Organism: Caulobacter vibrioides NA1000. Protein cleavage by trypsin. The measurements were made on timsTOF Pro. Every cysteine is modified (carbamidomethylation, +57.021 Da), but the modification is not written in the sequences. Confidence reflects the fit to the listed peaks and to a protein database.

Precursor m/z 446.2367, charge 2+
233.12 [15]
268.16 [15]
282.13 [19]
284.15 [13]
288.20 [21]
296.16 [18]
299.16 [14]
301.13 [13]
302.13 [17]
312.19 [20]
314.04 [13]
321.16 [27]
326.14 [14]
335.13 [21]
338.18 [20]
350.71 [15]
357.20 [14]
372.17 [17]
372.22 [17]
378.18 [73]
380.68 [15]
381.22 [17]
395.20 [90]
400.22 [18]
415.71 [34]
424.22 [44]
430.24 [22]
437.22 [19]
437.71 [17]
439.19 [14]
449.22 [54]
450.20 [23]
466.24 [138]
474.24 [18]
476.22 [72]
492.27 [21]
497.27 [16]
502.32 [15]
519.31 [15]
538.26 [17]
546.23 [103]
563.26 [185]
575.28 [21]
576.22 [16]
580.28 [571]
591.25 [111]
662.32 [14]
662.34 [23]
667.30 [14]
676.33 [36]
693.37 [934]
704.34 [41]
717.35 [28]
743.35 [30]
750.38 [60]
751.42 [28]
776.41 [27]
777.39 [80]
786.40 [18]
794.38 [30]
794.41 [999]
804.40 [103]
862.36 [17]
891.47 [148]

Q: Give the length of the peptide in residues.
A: Number of residues: 8.

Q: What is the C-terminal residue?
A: Arginine, R.

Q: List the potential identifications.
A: PTLNAGYR
Match confidence: confident, 99%

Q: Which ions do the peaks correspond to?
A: y5-NH3++ at 282.13, b3+ at 312.19, y2-NH3+ at 321.16, y2+ at 338.18, y3-NH3+ at 378.18, y3+ at 395.20, internal TLNA at 400.22, p-H2O++ at 437.22, y4-NH3+ at 449.22, y4+ at 466.24, b5+ at 497.27, y5-NH3+ at 563.26, y5+ at 580.28, y6-NH3+ at 676.33, y6+ at 693.37, b7+ at 717.35, y7-H2O+ at 776.41, y7-NH3+ at 777.39, y7+ at 794.41

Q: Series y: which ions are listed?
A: y2, y3, y4, y5, y6 and y7.

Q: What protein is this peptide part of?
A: TonB-dependent receptor (CCNA_00858, A0A0H3C6P3), residues 472 to 479.